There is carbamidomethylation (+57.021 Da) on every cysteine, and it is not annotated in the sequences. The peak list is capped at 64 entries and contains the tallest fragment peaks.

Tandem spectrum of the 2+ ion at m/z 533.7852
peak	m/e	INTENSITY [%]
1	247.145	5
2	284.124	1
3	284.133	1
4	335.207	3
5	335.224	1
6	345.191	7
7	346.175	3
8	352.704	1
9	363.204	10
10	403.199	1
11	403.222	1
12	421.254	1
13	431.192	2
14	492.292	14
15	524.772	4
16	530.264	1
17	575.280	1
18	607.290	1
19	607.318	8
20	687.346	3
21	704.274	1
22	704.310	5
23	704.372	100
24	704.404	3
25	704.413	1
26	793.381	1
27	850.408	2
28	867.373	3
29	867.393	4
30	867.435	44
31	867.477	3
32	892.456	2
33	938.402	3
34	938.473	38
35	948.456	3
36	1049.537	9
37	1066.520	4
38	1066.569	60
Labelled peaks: 247.145 [int(FV)], 284.124 [int(PDA)], 335.207 [a3], 345.191 [b3-H2O], 346.175 [b3-NH3], 363.204 [b3], 421.254 [y3], 431.192 [int(PDAF)], 492.292 [y4], 575.280 [b5], 607.318 [y5], 687.346 [y6-NH3], 704.372 [y6], 793.381 [b7], 850.408 [y7-NH3], 867.435 [y7], 892.456 [b8], 938.473 [y8], 1066.569 [precursor]
Top hit: KAYPDAFVR
Confidence: 99%
Chemical formula: C50H75N13O13; Monoisotopic mass: 1065.5607 Da; Explained intensity: 86%; Cleavages seen: 8 of 8; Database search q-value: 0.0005; Observed mass: 1065.556 Da; Order taken from the database: none

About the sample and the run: Taxonomy: Oryza sativa. Anti-Flag co-immunoprecipitation from ZH11/pAct::DNR1-Flag rice extract, 3xFlag peptide elution, SDS-PAGE, in-gel trypsin digestion; nanoLC (UltiMate 3000) Q-Exactive HF-X DDA, Mascot search. Proteins were proteolysed with trypsin. Fragmentation by CID.